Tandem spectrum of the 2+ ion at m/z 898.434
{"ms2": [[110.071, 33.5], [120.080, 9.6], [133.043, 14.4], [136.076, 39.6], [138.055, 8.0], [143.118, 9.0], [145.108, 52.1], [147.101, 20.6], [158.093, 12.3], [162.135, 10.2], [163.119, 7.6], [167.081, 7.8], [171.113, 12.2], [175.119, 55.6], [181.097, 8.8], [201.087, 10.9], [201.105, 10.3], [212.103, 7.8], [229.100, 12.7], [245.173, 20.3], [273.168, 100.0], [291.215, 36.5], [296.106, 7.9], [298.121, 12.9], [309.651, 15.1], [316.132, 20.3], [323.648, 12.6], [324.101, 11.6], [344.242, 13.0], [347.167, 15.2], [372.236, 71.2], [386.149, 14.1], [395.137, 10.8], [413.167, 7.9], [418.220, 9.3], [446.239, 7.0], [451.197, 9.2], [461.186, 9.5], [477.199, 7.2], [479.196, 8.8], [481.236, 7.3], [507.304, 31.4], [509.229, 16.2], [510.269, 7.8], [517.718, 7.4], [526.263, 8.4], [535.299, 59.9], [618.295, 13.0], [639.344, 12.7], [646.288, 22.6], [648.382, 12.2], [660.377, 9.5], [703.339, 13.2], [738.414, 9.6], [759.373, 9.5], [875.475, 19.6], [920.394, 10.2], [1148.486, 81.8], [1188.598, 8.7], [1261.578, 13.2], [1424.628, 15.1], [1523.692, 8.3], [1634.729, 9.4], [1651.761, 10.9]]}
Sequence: [+144.1021]-QVYLPMSYC[+57.0215]YATR
Estimated confidence: 0.99
Modified residues: an iTRAQ 4-plex tag on the N-terminus and carbamidomethylation on C9; Theoretical neutral mass: 1794.8555 Da; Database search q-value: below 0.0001; Organism: Mus musculus; Precursor neutral mass: 1794.853 Da; Residues the ladder does not order: P5-M6, S7-C9, Y10-T12
Ions assigned: 133.043 imm(C(cam)), 136.076 imm(Y), 145.108 cleaved tag, 158.093 y1-NH3, 175.119 y1, 201.105 int. PM-CO, 229.100 int. PM, 245.173 a1, 273.168 b1, 296.106 int. YC[+57.0215]-CO, 298.121 int. PMS-H2O, 316.132 int. PMS, 324.101 int. YC[+57.0215], 344.242 a2, 372.236 b2, 395.137 int. C[+57.0215]YA, 479.196 int. PMSY, 507.304 a3, 510.269 y4, 535.299 b3, 648.382 b4, 920.394 y7, 1148.486 y9, 1261.578 y10, 1424.628 y11, 1523.692 y12

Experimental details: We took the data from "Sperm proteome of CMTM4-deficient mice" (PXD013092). Species of origin: Mus musculus. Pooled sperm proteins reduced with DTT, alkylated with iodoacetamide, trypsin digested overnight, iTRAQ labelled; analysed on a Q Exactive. Recorded for this sample: material: sperm; itraq mix: Cmtm4 knockout and wild type. The enzyme used for digestion was trypsin. Analysis was carried out on Q Exactive.